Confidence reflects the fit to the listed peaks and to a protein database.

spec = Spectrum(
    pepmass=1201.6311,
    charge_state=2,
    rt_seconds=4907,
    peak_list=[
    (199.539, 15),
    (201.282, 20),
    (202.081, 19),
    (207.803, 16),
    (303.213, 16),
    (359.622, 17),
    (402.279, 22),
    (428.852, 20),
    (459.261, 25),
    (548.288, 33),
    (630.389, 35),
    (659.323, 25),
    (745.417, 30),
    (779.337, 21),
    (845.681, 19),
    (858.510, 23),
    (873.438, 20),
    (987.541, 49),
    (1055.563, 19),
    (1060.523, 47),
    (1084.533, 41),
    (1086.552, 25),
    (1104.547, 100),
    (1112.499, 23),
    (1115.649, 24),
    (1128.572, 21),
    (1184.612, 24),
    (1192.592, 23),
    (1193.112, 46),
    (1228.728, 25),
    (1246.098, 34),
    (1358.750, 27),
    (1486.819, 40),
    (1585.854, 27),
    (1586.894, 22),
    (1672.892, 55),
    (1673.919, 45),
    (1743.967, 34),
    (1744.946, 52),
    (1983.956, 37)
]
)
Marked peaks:
  303.213 y2+
  402.279 y3+
  630.389 y5+
  745.417 y6+
  858.510 y7+
  987.541 y8+
  1115.649 y9+
  1228.728 y10+
  1486.819 y12+
  1585.854 y13+
  1672.892 y14+
  1743.967 y15+
  659.323 b6+
  1128.572 b20++
  1983.956 b18-NH3+
  1193.112 precursor-NH3++
  202.081 int NS
Match: MVNSNLASVEELKEIDVEVRK [0.99]
Modifications: none
Molecular formula: C102H176N28O36S
Precursor mass error: -1.9 ppm
Matched intensity: 43%
Order not fixed by the main ion series: M1-L6, V17-E18

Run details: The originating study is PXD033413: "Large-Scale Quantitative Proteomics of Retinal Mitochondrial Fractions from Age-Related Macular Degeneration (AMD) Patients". Sampled organism(s): Homo sapiens. Recorded for this sample: material: retinal pigment epithelium, organelle-enriched fraction; clinical group: early AMD (Minnesota Grading System stage 2). The peptides result from digestion with trypsin. Acquired on Orbitrap Fusion Lumos.